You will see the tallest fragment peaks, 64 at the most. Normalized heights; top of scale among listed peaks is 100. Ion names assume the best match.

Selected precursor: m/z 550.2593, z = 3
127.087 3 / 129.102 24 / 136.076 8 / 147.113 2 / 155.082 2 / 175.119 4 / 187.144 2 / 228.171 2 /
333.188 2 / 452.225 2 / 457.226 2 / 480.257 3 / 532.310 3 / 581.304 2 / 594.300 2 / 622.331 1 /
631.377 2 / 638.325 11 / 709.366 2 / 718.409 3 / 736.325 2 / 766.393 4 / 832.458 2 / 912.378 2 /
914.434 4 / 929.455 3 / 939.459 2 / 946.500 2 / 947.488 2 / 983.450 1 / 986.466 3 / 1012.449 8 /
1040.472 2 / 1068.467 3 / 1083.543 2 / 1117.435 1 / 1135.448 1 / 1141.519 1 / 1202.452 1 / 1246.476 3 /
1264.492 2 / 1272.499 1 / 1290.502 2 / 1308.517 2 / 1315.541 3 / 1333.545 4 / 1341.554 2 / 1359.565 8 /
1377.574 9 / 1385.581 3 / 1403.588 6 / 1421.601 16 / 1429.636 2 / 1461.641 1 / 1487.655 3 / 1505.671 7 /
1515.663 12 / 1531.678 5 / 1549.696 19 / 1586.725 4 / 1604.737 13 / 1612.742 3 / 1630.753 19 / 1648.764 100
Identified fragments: 136.076: imm. Y, 175.119: y1, 228.171: b2, 333.188: y3, 480.257: y4, 581.304: y5, 638.325: y6, 1040.472: a10, 1068.467: b10, 1290.502: y12-H2O, 1308.517: y12, 1403.588: y13-H2O, 1421.601: y13, 1531.678: y14-H2O, 1549.696: y14, 1648.764: prec
Putative IDs:
1. VKIEYAGPDGTFGTR, carrying a calcium ion in place of two protons (+37.947 Da) at an undetermined site	90%
Protein's organism: Candidatus Nitrosocaldus | Observed mass: 1647.756 Da

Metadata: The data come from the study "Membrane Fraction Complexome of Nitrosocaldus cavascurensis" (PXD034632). Organism: Candidatus Nitrosocaldus cavascurensis. Conditions of this sample: material: cell membrane fraction; medium: freshwater medium with 1 mM ammonium chloride and 1 mM pyruvate; setting: bioreactor batch culture at 68 °C, pH 7.0; extract: n-dodecyl-beta-D-maltoside solubilized membrane proteins, blue-native PAGE gel bands. Peptides were produced with trypsin as the protease. Measured on Q Exactive HF. The software merged each recognised isotope cluster into one peak at charge 1.